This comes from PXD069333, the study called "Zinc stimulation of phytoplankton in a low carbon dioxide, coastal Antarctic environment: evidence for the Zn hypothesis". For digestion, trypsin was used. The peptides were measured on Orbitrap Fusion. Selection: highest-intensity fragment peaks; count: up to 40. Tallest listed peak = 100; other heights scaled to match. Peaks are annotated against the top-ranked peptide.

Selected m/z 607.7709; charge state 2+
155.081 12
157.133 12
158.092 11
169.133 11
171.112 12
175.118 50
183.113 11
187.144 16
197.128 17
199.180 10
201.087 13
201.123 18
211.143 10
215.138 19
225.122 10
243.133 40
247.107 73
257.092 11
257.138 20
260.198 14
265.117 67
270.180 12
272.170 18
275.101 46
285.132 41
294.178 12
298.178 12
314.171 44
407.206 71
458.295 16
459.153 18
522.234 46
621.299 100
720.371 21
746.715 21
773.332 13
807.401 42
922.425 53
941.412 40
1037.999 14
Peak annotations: y1-NH3 (158.092), y1 (175.118), a2 (265.117), b2-H2O (275.101), internal-VVD (314.171), y3 (407.206), y4 (522.234), y5 (621.299), y6 (720.371), y7 (807.401), y8 (922.425)
Candidates:
1. EYDSVVDTMR 0.99
Modifications: none | Formula: C50H79N13O20S | Theoretical neutral mass: 1213.5285 Da | Mass error: -1.0 ppm | Cleavages seen: 7 of 9 | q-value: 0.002 | Residues the ladder does not order: E1-Y2, T8-M9